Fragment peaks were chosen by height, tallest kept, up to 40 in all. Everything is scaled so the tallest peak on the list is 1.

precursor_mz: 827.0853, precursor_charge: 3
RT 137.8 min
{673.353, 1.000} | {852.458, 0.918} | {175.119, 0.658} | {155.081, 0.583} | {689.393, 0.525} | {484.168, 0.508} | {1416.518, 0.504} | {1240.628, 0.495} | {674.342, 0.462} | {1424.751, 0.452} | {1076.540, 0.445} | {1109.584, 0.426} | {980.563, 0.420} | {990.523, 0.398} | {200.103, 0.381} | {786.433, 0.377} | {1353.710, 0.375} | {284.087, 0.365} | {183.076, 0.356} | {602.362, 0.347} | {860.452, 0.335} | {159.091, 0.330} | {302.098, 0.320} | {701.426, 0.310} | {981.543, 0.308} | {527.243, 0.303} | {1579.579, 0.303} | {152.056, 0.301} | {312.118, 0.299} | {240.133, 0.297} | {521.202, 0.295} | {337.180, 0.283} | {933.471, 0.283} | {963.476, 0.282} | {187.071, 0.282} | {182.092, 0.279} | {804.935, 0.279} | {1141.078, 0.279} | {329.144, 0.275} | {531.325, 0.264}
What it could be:
1) QAEGDLEQALALMEKYGTLAATR [almost certain, 99%]
Modifications: none
Formula: C106H175N29O37S
Mass error: -3.4 ppm
Cleavages seen: 12 of 22
Stretches of unproven order: Q1-A2, G4-Q8, A9-L10, G17-T18, L19-T22
Identified fragments:
{673.353, 1.000} <unassigned> | {852.458, 0.918} <y(8)> | {175.119, 0.658} <y(1)> | {155.081, 0.583} <unassigned> | {689.393, 0.525} <y(7)> | {484.168, 0.508} <b(5)-NH3> | {1416.518, 0.504} <unassigned> | {1240.628, 0.495} <y(11)> | {674.342, 0.462} <unassigned> | {1424.751, 0.452} <y(13)> | {1076.540, 0.445} <unassigned> | {1109.584, 0.426} <y(10)> | {980.563, 0.420} <y(9)> | {990.523, 0.398} <unassigned> | {200.103, 0.381} <b(2)> | {786.433, 0.377} <unassigned> | {1353.710, 0.375} <y(12)> | {284.087, 0.365} <EGD-H2O internal> | {183.076, 0.356} <b(2)-NH3> | {602.362, 0.347} <unassigned> | {860.452, 0.335} <y(16)-NH3(2+)> | {159.091, 0.330} <unassigned> | {302.098, 0.320} <EGD internal> | {701.426, 0.310} <unassigned> | {981.543, 0.308} <unassigned> | {527.243, 0.303} <unassigned> | {1579.579, 0.303} <unassigned> | {152.056, 0.301} <unassigned> | {312.118, 0.299} <b(3)-NH3> | {240.133, 0.297} <unassigned> | {521.202, 0.295} <unassigned> | {337.180, 0.283} <unassigned> | {933.471, 0.283} <unassigned> | {963.476, 0.282} <unassigned> | {187.071, 0.282} <EG internal> | {182.092, 0.279} <b(2)-H2O> | {804.935, 0.279} <y(15)(2+)> | {1141.078, 0.279} <unassigned> | {329.144, 0.275} <b(3)> | {531.325, 0.264} <y(5)>

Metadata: Species listed for the study: Alteromonas macleodii and Ruegeria pomeroyi DSS-3. The sample: strain: DSS-3; material: cells; medium: glucose + acetate. Digest: trypsin. The measurements were made on Orbitrap Fusion.